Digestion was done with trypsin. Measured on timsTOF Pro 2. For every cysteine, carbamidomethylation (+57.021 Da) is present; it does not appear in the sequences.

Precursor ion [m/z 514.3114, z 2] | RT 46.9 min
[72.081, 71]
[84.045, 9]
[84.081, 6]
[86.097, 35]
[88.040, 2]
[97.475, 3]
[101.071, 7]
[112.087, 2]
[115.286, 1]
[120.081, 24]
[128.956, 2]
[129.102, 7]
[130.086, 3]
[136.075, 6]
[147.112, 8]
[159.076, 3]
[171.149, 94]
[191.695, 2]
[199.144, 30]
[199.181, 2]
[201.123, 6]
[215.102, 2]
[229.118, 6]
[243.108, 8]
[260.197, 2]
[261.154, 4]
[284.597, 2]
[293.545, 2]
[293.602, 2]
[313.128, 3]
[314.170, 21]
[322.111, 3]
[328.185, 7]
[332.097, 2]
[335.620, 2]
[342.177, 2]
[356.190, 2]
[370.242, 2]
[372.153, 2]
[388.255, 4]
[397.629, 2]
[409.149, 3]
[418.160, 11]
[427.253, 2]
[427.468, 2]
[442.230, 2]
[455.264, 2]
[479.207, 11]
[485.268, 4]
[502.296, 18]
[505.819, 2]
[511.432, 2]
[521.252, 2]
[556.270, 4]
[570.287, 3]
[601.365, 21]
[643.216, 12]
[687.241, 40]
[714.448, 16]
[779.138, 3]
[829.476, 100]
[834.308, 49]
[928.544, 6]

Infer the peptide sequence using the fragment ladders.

The neutral mass of the precursor (m/z 514.3114, 2+) is 1026.608 Da.

y ladder, starting at 19.018 for water plus a proton, read from the C-terminus:
y1 147.112: +128.094 = K
y2 260.197: +113.085 = L/I
y3 388.255: +128.058 = Q
y4 502.296: +114.041 = N
y5 601.365: +99.069 = V
y6 714.448: +113.083 = L/I
y7 829.476: +115.028 = D
y8 928.544: +99.068 = V
Whole peptide (MH+) minus the last y ion: 99.07 = V

b series, N-terminal residue first, counted from a proton (1.007):
b2 199.144: +198.137 = a gap consistent with V + V
b3 314.170: +115.026 = D
b4 427.253: +113.083 = L/I

The peptide VVDLVNQLK is the match, with a theoretical mass of 1026.607 Da. Telling L from I takes more than these masses.

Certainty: high
Annotated peaks: 72.081 (immonium V), 84.045 (immonium Q-NH3), 84.081 (immonium K-NH3), 86.097 (immonium L/I), 88.040 (immonium D), 101.071 (immonium Q), 129.102 (y1-H2O), 130.086 (y1-NH3), 147.112 (y1), 171.149 (a2), 199.144 (b2), 201.123 (internal DL-CO), 215.102 (internal VD), 229.118 (internal DL), 243.108 (internal NQ), 260.197 (y2), 314.170 (b3), 328.185 (internal VDL), 342.177 (internal VNQ), 356.190 (internal NQL), 370.242 (y3-H2O), 388.255 (y3), 427.253 (b4), 442.230 (internal DLVN), 485.268 (y4-NH3), 502.296 (y4), 601.365 (y5), 714.448 (y6), 829.476 (y7), 928.544 (y8)